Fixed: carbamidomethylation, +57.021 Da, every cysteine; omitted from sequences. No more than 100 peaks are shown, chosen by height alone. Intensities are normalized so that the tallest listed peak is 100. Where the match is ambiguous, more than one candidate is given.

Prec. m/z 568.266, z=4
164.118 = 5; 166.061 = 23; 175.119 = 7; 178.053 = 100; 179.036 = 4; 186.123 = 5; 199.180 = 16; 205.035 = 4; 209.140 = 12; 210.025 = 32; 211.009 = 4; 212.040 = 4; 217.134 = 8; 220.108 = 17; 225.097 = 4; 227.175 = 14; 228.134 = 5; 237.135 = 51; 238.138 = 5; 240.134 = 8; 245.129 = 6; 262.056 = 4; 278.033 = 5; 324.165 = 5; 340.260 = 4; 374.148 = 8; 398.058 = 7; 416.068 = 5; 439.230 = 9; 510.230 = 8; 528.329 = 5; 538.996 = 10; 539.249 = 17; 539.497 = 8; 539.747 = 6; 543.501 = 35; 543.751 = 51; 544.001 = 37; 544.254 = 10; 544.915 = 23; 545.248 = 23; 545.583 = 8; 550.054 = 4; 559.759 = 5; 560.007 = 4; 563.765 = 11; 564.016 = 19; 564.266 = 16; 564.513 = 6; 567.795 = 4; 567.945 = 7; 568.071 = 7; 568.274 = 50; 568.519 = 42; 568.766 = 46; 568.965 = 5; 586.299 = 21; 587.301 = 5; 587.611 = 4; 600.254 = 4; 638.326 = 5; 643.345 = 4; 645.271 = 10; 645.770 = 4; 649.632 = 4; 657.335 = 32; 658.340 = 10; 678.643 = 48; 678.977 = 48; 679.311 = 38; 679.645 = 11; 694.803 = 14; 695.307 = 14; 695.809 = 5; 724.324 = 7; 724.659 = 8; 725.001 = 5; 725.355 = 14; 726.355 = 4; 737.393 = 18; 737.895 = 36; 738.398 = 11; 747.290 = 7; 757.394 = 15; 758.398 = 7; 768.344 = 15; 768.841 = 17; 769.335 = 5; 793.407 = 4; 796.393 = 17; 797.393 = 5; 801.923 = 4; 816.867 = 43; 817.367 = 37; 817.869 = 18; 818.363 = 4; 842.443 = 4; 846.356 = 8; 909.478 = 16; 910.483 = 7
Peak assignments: -
ID: no reliable match
Neutral mass: 2269.035 Da

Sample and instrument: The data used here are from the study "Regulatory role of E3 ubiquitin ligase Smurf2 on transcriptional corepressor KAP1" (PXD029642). Species: Homo sapiens. Experimental condition: strain: HEK293T; material: cells; genotype: FLAG-KAP1 overexpression. enzyme=trypsin. Recorded with HCD fragmentation (instrument: Q Exactive).